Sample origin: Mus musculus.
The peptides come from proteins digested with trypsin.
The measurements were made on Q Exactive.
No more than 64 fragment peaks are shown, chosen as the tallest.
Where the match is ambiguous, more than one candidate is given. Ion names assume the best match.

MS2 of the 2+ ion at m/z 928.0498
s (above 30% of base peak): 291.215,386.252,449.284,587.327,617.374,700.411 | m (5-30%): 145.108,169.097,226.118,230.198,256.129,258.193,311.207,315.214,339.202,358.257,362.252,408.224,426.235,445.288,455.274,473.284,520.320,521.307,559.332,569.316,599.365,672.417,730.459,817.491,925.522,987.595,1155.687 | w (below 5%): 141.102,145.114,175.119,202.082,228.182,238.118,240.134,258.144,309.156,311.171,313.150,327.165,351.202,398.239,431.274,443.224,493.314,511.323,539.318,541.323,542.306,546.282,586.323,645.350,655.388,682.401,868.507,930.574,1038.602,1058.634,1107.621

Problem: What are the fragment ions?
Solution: 291.215 is y_1, 362.252 is y_2, 449.284 is y_3, 520.320 is y_4, 617.374 is y_5, 730.459 is y_6, 817.491 is y_7, 930.574 is y_8, 987.595 is y_9, 1058.634 is y_10, 1155.687 is y_11, 258.193 is b_1, 315.214 is b_2, 386.252 is b_3, 473.284 is b_4, 587.327 is b_5, 700.411 is b_6, 868.507 is b_8, 925.522 is b_9, 1038.602 is b_10, 431.274 is y_3-H2O, 599.365 is y_5-H2O, 521.307 is y_10-NH3²⁺, 455.274 is b_4-H2O, 569.316 is b_5-H2O, 682.401 is b_6-H2O, 1107.621 is b_11-H2O, 230.198 is a_1, 358.257 is a_3, 445.288 is a_4, 559.332 is a_5, 672.417 is a_6, 141.102 is internal PA-CO, 169.097 is internal PA, 202.082 is internal SN, 226.118 is internal PAG, 238.118 is internal PAS-H2O, 240.134 is internal GIS-H2O, 256.129 is internal PAS, 258.144 is internal GIS, 327.165 is internal PASA, 339.202 is internal LPAG, 426.235 is internal PAGIS, 539.318 is internal PAGISL, 145.108 is tag ion

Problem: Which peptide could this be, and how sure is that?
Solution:
1. (itraq4)-LGASNLPAGISLPASAK(itraq4) - 0.99

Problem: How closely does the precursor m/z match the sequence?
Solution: Calc. m/z 928.0482, error +1.7 ppm.

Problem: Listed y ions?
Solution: y1, y2, y3, y4, y5, y6, y7, y8, y9, y10 and y11.

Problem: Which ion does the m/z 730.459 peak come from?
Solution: The signal at m/z 730.459 corresponds to y_6, namely the last 6 residues (LPASAK), charge 1+.

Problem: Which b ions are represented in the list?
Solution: b1, b2, b3, b4, b5, b6, b8, b9 and b10.